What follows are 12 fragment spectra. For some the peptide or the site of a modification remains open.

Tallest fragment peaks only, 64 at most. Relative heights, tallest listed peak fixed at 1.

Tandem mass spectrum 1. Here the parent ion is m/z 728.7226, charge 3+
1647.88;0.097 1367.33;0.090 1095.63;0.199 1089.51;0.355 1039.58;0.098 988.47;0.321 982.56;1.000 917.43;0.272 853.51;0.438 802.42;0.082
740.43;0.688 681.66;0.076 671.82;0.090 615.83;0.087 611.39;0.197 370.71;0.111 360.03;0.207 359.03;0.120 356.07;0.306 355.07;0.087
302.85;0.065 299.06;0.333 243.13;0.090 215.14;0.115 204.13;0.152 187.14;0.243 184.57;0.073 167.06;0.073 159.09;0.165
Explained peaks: 917.43 = y7; 988.47 = y8; 1089.51 = y9; 611.39 = b5; 740.43 = b6; 370.71 = b6^2; 853.51 = b7; 982.56 = b8; 1095.63 = b9; 187.14 = internal IT-CO; 215.14 = internal IT; 243.13 = internal IE
Candidate sequences:
  RIELVELEITADNNE(cam)QIK [15%]
  RIELVELEITAD(cam)NNEQIK [15%]
  RIELVELEITADNNEQIK(cam) [10%]
  another sequence or form [60%]
Observed mass: 2183.146 Da

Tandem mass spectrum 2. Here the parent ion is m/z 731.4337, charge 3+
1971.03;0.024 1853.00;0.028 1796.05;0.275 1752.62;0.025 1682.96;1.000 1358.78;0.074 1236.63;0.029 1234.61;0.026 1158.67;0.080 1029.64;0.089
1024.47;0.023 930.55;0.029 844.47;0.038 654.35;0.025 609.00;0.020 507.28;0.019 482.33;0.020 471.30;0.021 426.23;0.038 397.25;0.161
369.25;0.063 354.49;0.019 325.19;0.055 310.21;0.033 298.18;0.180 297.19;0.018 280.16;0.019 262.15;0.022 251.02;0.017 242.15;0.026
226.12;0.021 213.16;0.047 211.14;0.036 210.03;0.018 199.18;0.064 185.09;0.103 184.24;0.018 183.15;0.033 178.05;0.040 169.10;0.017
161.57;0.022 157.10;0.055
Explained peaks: 930.55 = y8; 1029.64 = y9; 1158.67 = y10; 1358.78 = y12; 1682.96 = y16; 1796.05 = y17; 185.09 = b2; 298.18 = b3; 397.25 = b4; 280.16 = b3-H2O; 157.10 = a2; 369.25 = a4; 169.10 = internal PA; 183.15 = internal PI-CO; 211.14 = internal PI; 213.16 = internal IV; 226.12 = internal PAG; 310.21 = internal PIV; 325.19 = internal PAGV; 426.23 = internal PAGVT
Candidate sequences:
  SPIVIPAGVTVEVKD(cam)GIITVK [30%]
  SPIVIPAGVTVEVK(cam)DGIITVK [10%]
  another sequence or form [60%]
Observed mass: 2191.279 Da

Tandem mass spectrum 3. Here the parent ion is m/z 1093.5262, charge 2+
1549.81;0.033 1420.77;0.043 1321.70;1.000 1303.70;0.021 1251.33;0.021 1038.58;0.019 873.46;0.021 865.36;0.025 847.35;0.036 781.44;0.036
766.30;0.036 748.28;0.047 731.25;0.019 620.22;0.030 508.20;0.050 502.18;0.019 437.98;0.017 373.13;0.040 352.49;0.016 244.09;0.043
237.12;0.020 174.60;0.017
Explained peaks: 781.44 = y7; 1038.58 = y10; 1321.70 = y12; 1420.77 = y13; 1549.81 = y14; 508.20 = b4; 766.30 = b6; 865.36 = b7; 1303.70 = y12-H2O; 620.22 = b5-NH3; 748.28 = b6-H2O; 847.35 = b7-H2O; 237.12 = a2; 244.09 = internal NE; 373.13 = internal NEE; 502.18 = internal NEEE
Candidate sequences:
  TYNEEEVPE(cam)ASVGYTITVK [40%]
  another sequence or form [60%]
Observed mass: 2185.038 Da

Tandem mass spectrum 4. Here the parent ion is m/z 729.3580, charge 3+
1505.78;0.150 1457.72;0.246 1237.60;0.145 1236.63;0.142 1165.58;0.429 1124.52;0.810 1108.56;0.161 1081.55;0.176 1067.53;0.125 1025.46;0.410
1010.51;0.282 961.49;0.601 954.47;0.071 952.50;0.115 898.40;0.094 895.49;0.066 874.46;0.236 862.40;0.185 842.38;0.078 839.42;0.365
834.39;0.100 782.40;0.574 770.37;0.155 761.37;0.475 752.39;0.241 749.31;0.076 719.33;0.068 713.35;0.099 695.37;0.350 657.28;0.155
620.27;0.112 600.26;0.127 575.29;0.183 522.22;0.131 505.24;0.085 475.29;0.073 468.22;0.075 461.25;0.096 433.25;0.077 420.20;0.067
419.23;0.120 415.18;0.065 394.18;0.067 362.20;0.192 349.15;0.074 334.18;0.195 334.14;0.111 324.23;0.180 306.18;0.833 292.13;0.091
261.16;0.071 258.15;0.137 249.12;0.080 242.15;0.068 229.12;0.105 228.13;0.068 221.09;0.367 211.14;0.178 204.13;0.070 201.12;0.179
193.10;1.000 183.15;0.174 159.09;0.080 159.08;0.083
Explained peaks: 362.20 = y3; 475.29 = y4; 695.37 = y6; 782.40 = y7; 895.49 = y8; 1081.55 = y10; 229.12 = b2; 415.18 = b3; 657.28 = b5; 770.37 = b6; 201.12 = a2
Candidate sequences:
  LDE(cam)QNISTFADLSGYINTK [55%]
  (cam)-LDEQNISTFADLSGYINTK [10%]
  another sequence or form [35%]
Observed mass: 2185.052 Da

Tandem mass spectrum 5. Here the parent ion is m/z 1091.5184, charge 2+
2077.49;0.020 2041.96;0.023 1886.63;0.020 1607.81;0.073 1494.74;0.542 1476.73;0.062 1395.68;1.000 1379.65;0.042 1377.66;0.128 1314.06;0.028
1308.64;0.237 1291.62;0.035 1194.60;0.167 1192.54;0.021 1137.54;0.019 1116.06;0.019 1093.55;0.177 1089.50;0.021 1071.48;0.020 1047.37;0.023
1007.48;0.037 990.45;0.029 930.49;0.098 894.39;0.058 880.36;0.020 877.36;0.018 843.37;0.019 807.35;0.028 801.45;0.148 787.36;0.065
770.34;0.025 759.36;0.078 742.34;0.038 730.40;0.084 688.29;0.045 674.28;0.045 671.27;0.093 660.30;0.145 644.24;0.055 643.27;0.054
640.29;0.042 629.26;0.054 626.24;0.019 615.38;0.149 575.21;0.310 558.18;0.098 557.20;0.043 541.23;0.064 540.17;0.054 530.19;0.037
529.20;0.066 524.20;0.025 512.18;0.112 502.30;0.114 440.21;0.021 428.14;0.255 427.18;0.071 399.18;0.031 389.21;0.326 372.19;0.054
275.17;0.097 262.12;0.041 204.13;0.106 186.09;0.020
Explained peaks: 204.13 = y2; 275.17 = y3; 389.21 = y4; 502.30 = y5; 615.38 = y6; 730.40 = y7; 801.45 = y8; 930.49 = y9; 1093.55 = y10; 1194.60 = y11; 1308.64 = y12; 1395.68 = y13; 1494.74 = y14; 1607.81 = y15; 262.12 = b2; 575.21 = b5; 688.29 = b6; 787.36 = b7; 1089.50 = b10; 372.19 = y4-NH3; 1291.62 = y12-NH3; 1377.66 = y13-H2O; 1476.73 = y14-H2O; 557.20 = b5-H2O; 558.18 = b5-NH3; 671.27 = b6-NH3; 770.34 = b7-NH3; 1071.48 = b10-H2O; 660.30 = a6; 759.36 = a7; 186.09 = internal NA; 427.18 = internal D(-h2o)TDI; 428.14 = internal ND(-h2o)TD
Candidate sequences:
  FND(-h2o)TDIVSNTYEADLINAGK [40%]
  FNDTD(-h2o)IVSNTYEADLINAGK [40%]
  FNDT(-h2o)DIVSNTYEADLINAGK [5%]
Observed mass: 2181.022 Da

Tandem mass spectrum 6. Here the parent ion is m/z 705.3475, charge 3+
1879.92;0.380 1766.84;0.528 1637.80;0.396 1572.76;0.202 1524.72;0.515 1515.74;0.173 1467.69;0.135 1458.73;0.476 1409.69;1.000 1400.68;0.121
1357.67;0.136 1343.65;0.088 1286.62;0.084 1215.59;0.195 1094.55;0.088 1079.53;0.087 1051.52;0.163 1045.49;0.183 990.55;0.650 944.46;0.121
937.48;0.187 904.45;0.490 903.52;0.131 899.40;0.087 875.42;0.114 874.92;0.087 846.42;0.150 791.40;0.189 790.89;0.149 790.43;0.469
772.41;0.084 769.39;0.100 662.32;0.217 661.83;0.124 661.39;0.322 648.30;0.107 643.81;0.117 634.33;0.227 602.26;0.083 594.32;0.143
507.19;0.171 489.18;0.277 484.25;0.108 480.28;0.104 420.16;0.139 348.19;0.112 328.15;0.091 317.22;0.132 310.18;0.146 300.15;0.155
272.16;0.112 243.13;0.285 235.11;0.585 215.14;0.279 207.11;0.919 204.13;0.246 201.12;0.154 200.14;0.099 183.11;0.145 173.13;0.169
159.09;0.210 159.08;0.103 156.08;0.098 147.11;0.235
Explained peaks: 147.11 = y1; 204.13 = y2; 317.22 = y3; 480.28 = y4; 594.32 = y5; 1079.53 = y9; 661.83 = y11^2; 1524.72 = y13; 1637.80 = y14; 1766.84 = y15; 1879.92 = y16; 235.11 = b2; 348.19 = b3; 899.40 = b15^2; 874.92 = y15-H2O^2; 875.42 = y15-NH3^2; 207.11 = a2
Candidate sequences:
  SFIEISDDKED(cam)AINYLGK [35%]
  SFIEISDDKE(cam)DAINYLGK [35%]
  another sequence or form [30%]
Observed mass: 2113.021 Da

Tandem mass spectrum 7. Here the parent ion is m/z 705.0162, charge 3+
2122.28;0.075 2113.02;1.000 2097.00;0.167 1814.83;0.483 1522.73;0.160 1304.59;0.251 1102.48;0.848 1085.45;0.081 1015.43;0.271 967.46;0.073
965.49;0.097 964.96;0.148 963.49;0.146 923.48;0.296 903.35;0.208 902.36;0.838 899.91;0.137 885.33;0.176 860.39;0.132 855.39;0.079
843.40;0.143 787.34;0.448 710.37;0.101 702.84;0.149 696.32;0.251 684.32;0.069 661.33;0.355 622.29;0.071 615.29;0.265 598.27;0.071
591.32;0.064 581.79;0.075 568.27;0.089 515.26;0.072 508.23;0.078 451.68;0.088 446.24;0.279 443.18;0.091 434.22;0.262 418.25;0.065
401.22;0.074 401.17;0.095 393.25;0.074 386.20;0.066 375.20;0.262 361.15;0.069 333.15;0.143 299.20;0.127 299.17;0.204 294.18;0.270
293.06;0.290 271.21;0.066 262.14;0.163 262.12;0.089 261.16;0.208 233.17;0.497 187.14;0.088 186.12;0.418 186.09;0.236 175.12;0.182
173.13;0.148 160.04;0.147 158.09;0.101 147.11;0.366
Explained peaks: no ion series assigned
Candidate sequences: unassigned
Observed mass: 2112.027 Da

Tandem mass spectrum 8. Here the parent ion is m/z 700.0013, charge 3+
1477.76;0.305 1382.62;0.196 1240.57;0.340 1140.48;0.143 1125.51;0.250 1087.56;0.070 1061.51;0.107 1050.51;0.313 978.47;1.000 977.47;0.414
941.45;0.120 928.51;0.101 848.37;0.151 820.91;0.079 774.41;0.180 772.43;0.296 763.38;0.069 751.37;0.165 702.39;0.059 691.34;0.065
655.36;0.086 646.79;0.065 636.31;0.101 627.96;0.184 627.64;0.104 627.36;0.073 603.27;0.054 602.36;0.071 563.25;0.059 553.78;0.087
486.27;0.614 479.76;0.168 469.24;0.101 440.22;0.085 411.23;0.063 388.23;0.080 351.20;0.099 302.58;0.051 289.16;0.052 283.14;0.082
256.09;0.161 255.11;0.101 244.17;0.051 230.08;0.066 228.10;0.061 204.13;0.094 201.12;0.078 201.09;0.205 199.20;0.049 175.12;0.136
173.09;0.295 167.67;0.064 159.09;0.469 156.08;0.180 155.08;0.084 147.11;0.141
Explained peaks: 204.13 = y1; 486.27 = y4; 351.20 = y6^2; 772.43 = y7; 479.76 = y8^2; 1087.56 = y9; 820.91 = y13^2; 201.09 = b2; 848.37 = b7; 1140.48 = b9; 469.24 = y4-NH3; 173.09 = a2; 283.14 = internal PAN; 159.09 = immonium W
Candidate sequences:
  AEQEDKFYEWASKPANK(cam) [40%]
  another sequence or form [60%]
Observed mass: 2096.982 Da

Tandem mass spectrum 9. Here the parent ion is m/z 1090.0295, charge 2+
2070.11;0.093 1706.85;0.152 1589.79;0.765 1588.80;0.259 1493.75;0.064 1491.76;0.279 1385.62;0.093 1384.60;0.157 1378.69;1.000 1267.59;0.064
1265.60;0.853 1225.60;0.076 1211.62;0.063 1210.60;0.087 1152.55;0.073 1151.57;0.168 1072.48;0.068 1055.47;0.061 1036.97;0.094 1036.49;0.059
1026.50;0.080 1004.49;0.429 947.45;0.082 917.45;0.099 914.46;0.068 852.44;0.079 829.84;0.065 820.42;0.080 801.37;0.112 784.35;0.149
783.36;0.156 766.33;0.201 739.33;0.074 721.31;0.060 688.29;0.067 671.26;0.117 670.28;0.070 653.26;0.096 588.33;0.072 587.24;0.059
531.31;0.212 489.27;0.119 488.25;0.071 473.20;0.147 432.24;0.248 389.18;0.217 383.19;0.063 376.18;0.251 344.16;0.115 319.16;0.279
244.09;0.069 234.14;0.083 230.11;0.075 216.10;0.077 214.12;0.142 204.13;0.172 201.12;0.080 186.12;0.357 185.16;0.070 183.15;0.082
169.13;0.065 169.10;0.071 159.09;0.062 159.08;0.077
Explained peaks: 204.13 = y2; 319.16 = y3; 432.24 = y4; 531.31 = y5; 917.45 = y8; 1004.49 = y9; 1151.57 = y10; 1265.60 = y11; 1378.69 = y12; 1491.76 = y13; 1706.85 = y15; 159.08 = b2; 230.11 = b3; 344.16 = b4; 473.20 = b5; 587.24 = b6; 688.29 = b7; 801.37 = b8; 914.46 = b9; 186.12 = y2-H2O; 670.28 = b7-H2O; 671.26 = b7-NH3; 783.36 = b8-H2O; 784.35 = b8-NH3; 216.10 = internal NT; 244.09 = internal NE
Candidate sequences:
  TGANENTIINFSDD(cam)VVIDGK [35%]
  TGANENTIINFSD(cam)DVVIDGK [30%]
  TGANENTIINFSDDVVID(cam)GK [5%]
  another sequence or form [30%]
Observed mass: 2178.044 Da

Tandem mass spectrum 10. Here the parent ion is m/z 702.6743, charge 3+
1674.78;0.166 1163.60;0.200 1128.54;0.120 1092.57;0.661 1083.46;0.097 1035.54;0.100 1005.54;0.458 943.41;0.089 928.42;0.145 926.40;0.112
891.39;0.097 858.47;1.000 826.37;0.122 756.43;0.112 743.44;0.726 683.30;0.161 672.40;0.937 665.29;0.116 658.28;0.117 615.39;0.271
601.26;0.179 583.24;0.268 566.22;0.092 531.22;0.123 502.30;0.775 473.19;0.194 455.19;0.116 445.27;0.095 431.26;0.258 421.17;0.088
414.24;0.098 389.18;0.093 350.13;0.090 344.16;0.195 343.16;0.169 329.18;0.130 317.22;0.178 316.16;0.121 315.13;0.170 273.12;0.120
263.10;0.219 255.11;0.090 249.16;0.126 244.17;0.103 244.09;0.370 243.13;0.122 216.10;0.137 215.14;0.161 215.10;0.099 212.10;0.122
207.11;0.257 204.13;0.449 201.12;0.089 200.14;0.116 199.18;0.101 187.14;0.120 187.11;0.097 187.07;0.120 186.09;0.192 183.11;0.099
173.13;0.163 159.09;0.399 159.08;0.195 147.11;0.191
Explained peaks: no ion series assigned
Candidate sequences: no peptide assigned
Observed mass: 2105.001 Da

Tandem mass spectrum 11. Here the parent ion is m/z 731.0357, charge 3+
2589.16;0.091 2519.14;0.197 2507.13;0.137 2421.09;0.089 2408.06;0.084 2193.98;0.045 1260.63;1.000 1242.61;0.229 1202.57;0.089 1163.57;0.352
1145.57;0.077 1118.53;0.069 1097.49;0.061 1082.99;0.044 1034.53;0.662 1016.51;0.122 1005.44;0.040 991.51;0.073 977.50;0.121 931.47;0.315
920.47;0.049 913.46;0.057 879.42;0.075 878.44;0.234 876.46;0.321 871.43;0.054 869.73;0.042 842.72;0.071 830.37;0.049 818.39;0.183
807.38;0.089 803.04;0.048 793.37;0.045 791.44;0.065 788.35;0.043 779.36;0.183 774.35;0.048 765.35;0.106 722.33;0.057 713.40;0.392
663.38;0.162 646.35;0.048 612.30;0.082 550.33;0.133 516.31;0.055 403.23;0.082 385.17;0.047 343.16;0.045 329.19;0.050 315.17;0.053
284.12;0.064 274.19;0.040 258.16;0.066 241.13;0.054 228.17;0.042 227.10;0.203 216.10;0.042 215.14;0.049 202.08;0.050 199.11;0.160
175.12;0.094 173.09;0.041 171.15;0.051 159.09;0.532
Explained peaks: 175.12 = y1; 274.19 = y2; 550.33 = y4; 713.40 = y5; 876.46 = y6; 977.50 = y7; 1034.53 = y8; 1163.57 = y9; 1260.63 = y10; 646.35 = b6; 818.39 = b8; 931.47 = b9; 1016.51 = y8-H2O; 1145.57 = y9-H2O; 1242.61 = y10-H2O; 913.46 = b9-H2O; 199.11 = internal PE-CO; 227.10 = internal PE; 228.17 = internal VK; 284.12 = internal PEG; 385.17 = internal PEGT
Candidate sequences:
  TTVKESN(deam)GLPEGTYYYIVR [90%]
Elemental formula: C99H151N23O33; Cleavages seen: 11 of 18; Observed mass: 2190.085 Da

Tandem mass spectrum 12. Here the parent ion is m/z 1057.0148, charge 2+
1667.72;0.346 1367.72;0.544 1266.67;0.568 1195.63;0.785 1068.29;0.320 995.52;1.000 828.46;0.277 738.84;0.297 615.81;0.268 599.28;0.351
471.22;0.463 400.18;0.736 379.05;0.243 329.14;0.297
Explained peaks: 995.52 = y9; 1195.63 = y11; 1266.67 = y12; 1367.72 = y13; 329.14 = b3; 400.18 = b4; 471.22 = b5; 599.28 = b6
Candidate sequences:
  (cam)-VGDAAQM(ox)TASLGASYEVLTR [40%]
  another sequence or form [60%]
Observed mass: 2112.015 Da

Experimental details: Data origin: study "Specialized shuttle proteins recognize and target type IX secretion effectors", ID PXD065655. The sample derives from Flavobacterium johnsoniae. The protease here was trypsin. Data acquired on Q Exactive Plus. Fragment m/z values are singly charged equivalents where a charge could be assigned, and as recorded otherwise.